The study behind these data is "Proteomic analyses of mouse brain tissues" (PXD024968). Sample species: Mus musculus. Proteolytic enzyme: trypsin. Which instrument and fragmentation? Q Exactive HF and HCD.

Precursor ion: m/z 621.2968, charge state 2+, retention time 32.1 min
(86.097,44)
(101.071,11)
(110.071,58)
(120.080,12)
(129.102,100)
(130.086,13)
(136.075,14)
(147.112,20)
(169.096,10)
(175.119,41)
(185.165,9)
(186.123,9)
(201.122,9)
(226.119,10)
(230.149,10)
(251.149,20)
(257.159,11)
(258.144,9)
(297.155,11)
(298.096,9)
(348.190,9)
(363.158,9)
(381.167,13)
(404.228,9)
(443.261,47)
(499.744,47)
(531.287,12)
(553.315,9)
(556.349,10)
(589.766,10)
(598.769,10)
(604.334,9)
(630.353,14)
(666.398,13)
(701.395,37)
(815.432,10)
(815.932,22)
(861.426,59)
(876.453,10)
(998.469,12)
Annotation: 86.097 Imm-L/I, 110.071 Imm-H, 175.119 y1, 298.096 internal HC(+57.02), 363.158 b3-H2O, 381.167 b3, 499.744 y9++, 531.287 y5, 630.353 y6, 701.395 y7, 861.426 y8, 998.469 y9
Best hit: GWHC(+57.02)AVALGDR 99%
PTMs: carbamidomethylation on C4
Calculated mass: 1240.5771 Da
Error: +1.5 ppm
Bond coverage: 6 of 10
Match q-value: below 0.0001
Stretches of unproven order: G1-W2, A7-D10